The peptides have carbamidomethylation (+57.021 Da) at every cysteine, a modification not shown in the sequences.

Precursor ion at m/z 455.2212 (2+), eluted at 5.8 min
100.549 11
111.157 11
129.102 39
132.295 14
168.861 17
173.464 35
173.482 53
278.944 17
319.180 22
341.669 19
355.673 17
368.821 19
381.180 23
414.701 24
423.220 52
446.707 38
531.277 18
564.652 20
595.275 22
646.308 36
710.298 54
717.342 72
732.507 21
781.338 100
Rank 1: KADVDM(ox)SK (confident, 99%)
Molecular formula: C36H64N10O15S | Explained intensity: 60% | Bond coverage: 4 of 7 | Taxon: Schizosaccharomyces japonicus | Measured neutral mass: 908.428 Da | Order not fixed by the main ion series: V4-D5, M6-K8
Fragment assignments: 129.10 y1-H2O | 381.18 y3 | 423.22 p-CH4SO^2 | 446.71 p-NH3^2 | 531.28 y5-CH4SO | 595.28 y5 | 646.31 y6-CH4SO | 710.30 y6 | 717.34 y7-CH4SO | 781.34 y7

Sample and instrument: Source species: Schizosaccharomyces japonicus. Recorded for this sample: material: vegetative cells; genotype: Pab2-TurboID fusion; treatment: bait: Pab2-TurboID proximity labeling; extract: streptavidin enrichment of biotinylated proteins. Proteins were subjected to digestion with trypsin. Fragmentation was carried out by HCD, with Orbitrap Fusion as the instrument.